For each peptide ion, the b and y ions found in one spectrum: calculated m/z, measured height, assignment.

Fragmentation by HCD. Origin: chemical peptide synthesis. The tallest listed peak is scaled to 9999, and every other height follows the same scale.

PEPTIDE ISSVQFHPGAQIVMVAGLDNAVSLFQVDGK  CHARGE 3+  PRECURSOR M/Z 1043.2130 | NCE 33
147.1128,879 (y1)
201.1234,1445 (b2)
204.1343,3051 (y2)
319.1612,4714 (y3)
387.2238,217 (b4)
418.2296,3652 (y4)
515.2824,448 (b5)
546.2882,3525 (y5)
576.7935,4565 (b11 2+)
633.3355,3689 (b12 2+)
662.3508,635 (b6)
682.8697,1946 (b13 2+)
693.3566,5991 (y6)
748.3900,1006 (b14 2+)
799.4097,2856 (b7)
806.4407,2018 (y7)
833.4427,352 (b16 2+)
882.4535,317 (y17 2+)
893.4727,9999 (y8)
953.4839,818 (b9)
992.5411,5673 (y9)
1024.5210,926 (b10)
1063.5782,2263 (y10)
1068.5490,903 (b21 2+)
1152.5796,5068 (b11)
1161.5991,323 (b23 2+)
1177.6212,2568 (y11)
1265.6637,3679 (b12)
1292.6481,4013 (y12)
1364.7321,4113 (b13)
1405.7322,791 (y13)
1462.7524,4289 (b28 2+)
1462.7537,4289 (y14)
1495.7726,2568 (b14)
1533.7908,2517 (y15)
1594.8411,1900 (b15)
1632.8591,918 (y16)
1665.8782,1341 (b16)
1722.8995,565 (b17)

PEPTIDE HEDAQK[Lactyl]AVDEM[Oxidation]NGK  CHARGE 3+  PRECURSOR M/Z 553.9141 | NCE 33
147.1128,289 (y1)
204.1343,424 (y2)
267.1088,1514 (b2)
318.1772,1115 (y3)
382.1357,973 (b3)
391.1774,5380 (b6 2+)
404.6789,192 (y7 2+)
426.6960,375 (b7 2+)
453.1729,1599 (b4)
465.2126,832 (y4)
540.2555,86 (y9 2+)
581.2314,4758 (b5)
594.2552,1666 (y5)
598.2650,9999 (b10 2+)
709.2821,5234 (y6)
781.3475,3198 (b6)
808.3505,3847 (y7)
852.3846,2228 (b7)
879.3876,2420 (y8)
951.4531,132 (b8)
1079.5038,334 (y9)

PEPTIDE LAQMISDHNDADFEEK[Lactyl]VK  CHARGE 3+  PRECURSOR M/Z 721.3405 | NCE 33
147.1128,5424 (y1)
185.1284,9013 (b2)
246.1812,5712 (y2)
313.1870,9999 (b3)
426.2291,506 (y6 2+)
444.2275,1960 (b4)
446.2973,6176 (y3)
575.3399,7333 (y4)
702.3255,5961 (y11 2+)
704.3825,6103 (y5)
759.8390,2590 (y12 2+)
794.3408,1711 (b14 2+)
803.3550,8754 (y13 2+)
851.4509,8373 (y6)
858.8621,440 (b15 2+)
859.8970,6620 (y14 2+)
925.4173,8700 (y15 2+)
966.4778,5869 (y7)
989.4465,1661 (y16 2+)
1008.4544,729 (b17 2+)
1024.9651,3798 (y17 2+)
1037.5150,5161 (y8)
1152.5419,5102 (y9)
1266.5848,6547 (y10)
1311.5634,716 (b12)
1403.6438,1544 (y11)
1518.6707,1030 (y12)
1605.7028,3300 (y13)
1718.7867,393 (y14)

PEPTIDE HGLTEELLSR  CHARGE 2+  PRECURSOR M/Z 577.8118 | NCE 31
175.1190,9633 (y1)
195.0876,7978 (b2)
262.1510,779 (y2)
308.1717,2444 (b3)
375.2350,106 (y3)
390.6980,159 (b7 2+)
409.2194,638 (b4)
447.2400,105 (b8 2+)
488.3191,1330 (y4)
538.2620,350 (b5)
617.3617,2023 (y5)
746.4043,2070 (y6)
780.3887,1009 (b7)
847.4520,3298 (y7)
893.4727,2234 (b8)
960.5360,4184 (y8)
1017.5575,9999 (y9)

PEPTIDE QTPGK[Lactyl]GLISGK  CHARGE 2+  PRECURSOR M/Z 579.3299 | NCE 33
147.1128,2861 (y1)
204.1343,1929 (y2)
230.1135,2025 (b2)
291.1663,3540 (y3)
404.2504,1302 (y4)
464.7767,9301 (y9 2+)
517.3344,318 (y5)
574.3559,2798 (y6)
774.4720,778 (y7)
831.4935,2627 (y8)
928.5462,9999 (y9)

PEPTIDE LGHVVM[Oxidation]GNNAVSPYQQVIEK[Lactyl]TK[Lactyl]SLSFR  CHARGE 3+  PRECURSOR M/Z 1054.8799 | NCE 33
175.1190,2309 (y1)
308.1717,2110 (b3)
322.1874,1194 (y2)
407.2401,1689 (b4)
409.2194,4240 (y3)
469.7293,956 (b9 2+)
505.2478,1520 (b10 2+)
506.3085,2174 (b5)
522.3035,1686 (y4)
555.8113,387 (y8 2+)
598.2980,341 (b12 2+)
609.3355,5102 (y5)
653.3439,929 (b6)
728.3561,401 (b14 2+)
809.4516,3303 (y6)
824.4083,555 (b8)
856.4147,452 (b16 2+)
910.4993,5541 (y7)
938.4512,902 (b9)
984.5255,464 (y15 2+)
1009.4884,2411 (b10)
1108.5568,3994 (b11)
1110.6154,5156 (y8)
1177.5941,2154 (b21 2+)
1195.5889,3776 (b12)
1239.6580,8964 (y9)
1352.7421,9999 (y10)
1451.8104,3235 (y11)
1455.7050,459 (b14)
1579.8690,1165 (y12)
1968.0437,410 (y15)

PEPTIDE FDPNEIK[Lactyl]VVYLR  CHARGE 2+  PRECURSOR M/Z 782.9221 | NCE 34
175.1190,6630 (y1)
263.1026,989 (b2)
288.2030,1420 (y2)
451.2664,3452 (y3)
546.3266,224 (y8 2+)
550.3348,3337 (y4)
603.2409,535 (b5)
649.4032,6137 (y5)
651.8745,2240 (y10 2+)
849.5193,9999 (y6)
962.6033,5478 (y7)
1091.6459,4450 (y8)
1205.6888,4016 (y9)
1302.7416,2785 (y10)

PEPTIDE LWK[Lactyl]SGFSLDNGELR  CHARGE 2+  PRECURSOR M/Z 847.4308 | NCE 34
175.1190,2411 (y1)
288.2030,1310 (y2)
300.1707,1255 (b2)
474.2671,562 (y4)
500.2867,1512 (b3)
587.3188,135 (b4)
588.3100,3069 (y5)
697.8492,143 (y12 2+)
703.3369,1382 (y6)
791.4086,197 (b6)
816.4210,945 (y7)
903.4531,2971 (y8)
1050.5215,1442 (y9)
1107.5430,4443 (y10)
1194.5750,9999 (y11)
1394.6910,4694 (y12)